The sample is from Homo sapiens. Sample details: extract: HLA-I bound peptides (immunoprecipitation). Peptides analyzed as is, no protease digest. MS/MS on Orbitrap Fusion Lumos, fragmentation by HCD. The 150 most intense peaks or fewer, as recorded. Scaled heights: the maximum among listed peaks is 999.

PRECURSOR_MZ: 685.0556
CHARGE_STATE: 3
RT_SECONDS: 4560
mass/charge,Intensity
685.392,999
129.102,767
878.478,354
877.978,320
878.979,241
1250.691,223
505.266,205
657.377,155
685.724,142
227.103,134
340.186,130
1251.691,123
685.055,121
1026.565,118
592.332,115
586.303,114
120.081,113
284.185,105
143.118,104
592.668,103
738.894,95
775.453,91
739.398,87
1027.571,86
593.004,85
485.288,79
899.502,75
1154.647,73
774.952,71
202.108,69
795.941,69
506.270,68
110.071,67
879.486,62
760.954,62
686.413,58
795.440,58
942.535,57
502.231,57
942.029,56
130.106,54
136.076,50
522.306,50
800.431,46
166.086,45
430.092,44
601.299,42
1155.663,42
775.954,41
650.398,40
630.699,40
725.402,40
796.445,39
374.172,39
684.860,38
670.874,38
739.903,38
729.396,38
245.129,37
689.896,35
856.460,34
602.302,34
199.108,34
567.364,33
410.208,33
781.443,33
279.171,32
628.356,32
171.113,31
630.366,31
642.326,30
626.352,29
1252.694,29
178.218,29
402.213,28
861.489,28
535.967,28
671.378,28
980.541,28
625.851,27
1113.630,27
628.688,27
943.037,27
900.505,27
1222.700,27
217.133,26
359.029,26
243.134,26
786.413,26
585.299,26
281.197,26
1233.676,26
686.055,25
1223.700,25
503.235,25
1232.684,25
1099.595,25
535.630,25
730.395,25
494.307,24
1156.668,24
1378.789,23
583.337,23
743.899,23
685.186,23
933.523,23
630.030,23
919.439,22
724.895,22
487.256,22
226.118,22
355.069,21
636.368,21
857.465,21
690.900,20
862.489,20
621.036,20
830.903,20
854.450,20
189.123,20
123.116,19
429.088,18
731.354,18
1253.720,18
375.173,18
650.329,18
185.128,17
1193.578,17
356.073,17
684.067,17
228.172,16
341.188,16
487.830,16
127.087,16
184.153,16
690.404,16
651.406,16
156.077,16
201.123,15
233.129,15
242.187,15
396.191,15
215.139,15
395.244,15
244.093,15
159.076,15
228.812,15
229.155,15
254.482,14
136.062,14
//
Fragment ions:
ion	m/z
y1 +F	166.086
y2 +L	279.171
y4 +PE	505.266
y5 +H	642.326
y7 +TL	856.460
y9 +GI	1026.565
y10 +K	1154.647
y11 +V	1253.720
y15^2	877.978
y16^2 +K	942.029
y16^3	628.356
b2 +GL	171.113
b7	800.431
b8 +V	899.502
b14^2	774.952
y4-18	487.256
b3-18	281.197
a2	143.118
prec^3	685.055
PEL internal	340.186
PFE internal	374.172
PFEQ internal	502.231
PFEQV internal	601.299
PFEQVK internal	729.396
immonium H	110.071
immonium F	120.081
PEL internal 13C	341.188
PFE internal 13C	375.173
PFEQ internal 13C	503.235
y4 13C	506.270
PFEQV internal 13C	602.302
y16^3 13C	628.688
PFEQVK internal 13C	730.395
b14^2 13C	775.453
b14^2 13C2	775.954
y7 13C	857.465
y15^2 13C	878.478
y15^2 13C2	878.979
y15^2 13C3	879.486
b8 13C	900.505
y16^2 13C	942.535
y16^2 13C2	943.037
y9 13C	1027.571
Peptide: GLKPFEQVKGITLHPELF (99%)
Modifications: none
Chemical formula: C98H153N23O25
Monoisotopic mass: 2052.1408 Da
Precursor error: +2.0 ppm
Matched intensity: 35%
Bonds covered: 10 of 17
Protein match: Long-chain-fatty-acid--CoA ligase 1 (ACSL1, P33121)
Residues: 646-663
Protein's organism: Homo sapiens
Measured neutral mass: 2052.145 Da
Order not shown by the fragments: G1-L2, P4-Q7, G10-I11, T12-L13, P15-E16